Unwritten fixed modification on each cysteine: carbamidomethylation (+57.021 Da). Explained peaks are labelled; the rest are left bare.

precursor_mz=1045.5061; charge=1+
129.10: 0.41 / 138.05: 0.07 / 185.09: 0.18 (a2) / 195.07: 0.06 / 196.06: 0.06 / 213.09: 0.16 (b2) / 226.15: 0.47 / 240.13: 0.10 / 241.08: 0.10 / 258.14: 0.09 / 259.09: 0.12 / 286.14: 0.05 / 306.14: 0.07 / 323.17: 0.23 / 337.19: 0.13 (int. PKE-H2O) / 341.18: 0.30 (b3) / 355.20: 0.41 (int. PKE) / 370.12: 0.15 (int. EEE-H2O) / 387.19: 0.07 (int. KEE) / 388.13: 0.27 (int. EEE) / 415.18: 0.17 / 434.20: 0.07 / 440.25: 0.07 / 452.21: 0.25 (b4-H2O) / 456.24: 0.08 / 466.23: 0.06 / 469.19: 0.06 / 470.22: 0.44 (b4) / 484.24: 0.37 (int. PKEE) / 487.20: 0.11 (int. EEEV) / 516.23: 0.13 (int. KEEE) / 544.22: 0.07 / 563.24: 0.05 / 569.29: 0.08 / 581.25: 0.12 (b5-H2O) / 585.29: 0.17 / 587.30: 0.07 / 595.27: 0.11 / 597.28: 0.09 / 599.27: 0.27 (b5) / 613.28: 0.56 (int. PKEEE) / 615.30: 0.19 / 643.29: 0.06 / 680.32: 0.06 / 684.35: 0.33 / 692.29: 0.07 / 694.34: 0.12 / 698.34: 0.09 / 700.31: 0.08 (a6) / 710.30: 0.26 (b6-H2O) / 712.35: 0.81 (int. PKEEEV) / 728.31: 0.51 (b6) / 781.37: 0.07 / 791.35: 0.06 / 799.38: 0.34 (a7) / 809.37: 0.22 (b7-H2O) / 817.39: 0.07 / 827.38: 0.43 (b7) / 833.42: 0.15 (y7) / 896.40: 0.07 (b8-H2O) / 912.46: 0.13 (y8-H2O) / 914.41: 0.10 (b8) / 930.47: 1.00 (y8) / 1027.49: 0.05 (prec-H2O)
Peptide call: DPKEEEVSL - 99%
Matched intensity: 67%
Bonds covered: 8 of 8
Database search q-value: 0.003
Precursor neutral mass: 1044.499 Da

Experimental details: Conditions of this sample: organism: Homo sapiens infected with Mycobacterium bovis BCG; strain: THP-1; material: macrophage-like cells (PMA-differentiated); treatment: infection with BCG-GFP; extract: HLA class I-bound peptides (W6/32 immunoprecipitation); fraction: pooled even HPLC fractions. Which protease was used? None; the peptides were measured undigested. Data acquired on Orbitrap Fusion Lumos.